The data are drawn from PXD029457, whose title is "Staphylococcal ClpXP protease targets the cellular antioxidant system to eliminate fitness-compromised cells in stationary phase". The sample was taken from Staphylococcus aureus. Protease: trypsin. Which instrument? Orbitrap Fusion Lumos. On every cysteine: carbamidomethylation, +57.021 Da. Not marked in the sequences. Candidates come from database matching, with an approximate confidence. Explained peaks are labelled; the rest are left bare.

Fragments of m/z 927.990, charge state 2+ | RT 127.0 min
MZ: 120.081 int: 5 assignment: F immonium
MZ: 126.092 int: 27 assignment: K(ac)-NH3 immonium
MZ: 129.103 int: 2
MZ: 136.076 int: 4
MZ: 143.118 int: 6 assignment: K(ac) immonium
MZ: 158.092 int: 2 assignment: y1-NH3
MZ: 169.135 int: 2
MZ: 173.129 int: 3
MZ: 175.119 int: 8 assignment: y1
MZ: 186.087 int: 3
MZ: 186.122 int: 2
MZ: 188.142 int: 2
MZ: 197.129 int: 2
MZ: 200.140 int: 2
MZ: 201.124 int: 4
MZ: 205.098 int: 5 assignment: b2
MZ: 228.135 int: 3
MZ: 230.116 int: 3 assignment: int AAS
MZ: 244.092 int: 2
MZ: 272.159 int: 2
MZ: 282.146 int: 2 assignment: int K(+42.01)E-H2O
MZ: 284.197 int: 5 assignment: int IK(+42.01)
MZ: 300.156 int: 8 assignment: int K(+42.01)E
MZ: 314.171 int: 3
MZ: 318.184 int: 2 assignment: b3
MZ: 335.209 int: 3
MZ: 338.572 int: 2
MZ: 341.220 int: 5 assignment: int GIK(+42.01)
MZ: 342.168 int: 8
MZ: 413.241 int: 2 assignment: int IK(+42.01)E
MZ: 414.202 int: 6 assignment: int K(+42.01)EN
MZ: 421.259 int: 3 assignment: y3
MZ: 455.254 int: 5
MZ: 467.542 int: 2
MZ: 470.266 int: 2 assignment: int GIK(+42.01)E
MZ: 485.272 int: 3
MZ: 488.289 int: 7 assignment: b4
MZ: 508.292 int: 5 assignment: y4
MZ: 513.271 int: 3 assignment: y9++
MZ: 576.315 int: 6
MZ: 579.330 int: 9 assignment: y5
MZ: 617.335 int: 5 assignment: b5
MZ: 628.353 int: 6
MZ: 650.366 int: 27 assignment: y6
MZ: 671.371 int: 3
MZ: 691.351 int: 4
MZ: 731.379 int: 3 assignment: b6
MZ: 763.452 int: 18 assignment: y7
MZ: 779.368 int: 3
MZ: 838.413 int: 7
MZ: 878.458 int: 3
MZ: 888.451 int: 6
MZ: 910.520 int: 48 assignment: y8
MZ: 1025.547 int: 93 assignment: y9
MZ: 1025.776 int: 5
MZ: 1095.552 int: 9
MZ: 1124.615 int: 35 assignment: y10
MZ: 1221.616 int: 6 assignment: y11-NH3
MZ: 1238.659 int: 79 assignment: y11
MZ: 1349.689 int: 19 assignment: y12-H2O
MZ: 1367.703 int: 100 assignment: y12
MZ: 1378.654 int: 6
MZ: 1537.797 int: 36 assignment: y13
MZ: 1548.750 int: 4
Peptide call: FGIK(+42.01)ENVDFIAASFVR, probability 0.90
Elemental formula: C87H131N21O24; Theoretical neutral mass: 1853.9676 Da; Explained intensity: 83%; Backbone bonds with an ion: 13 of 15; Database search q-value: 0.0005; Protein: Pyruvate kinase (pyk, Q99TG5); Precursor neutral mass: 1853.965 Da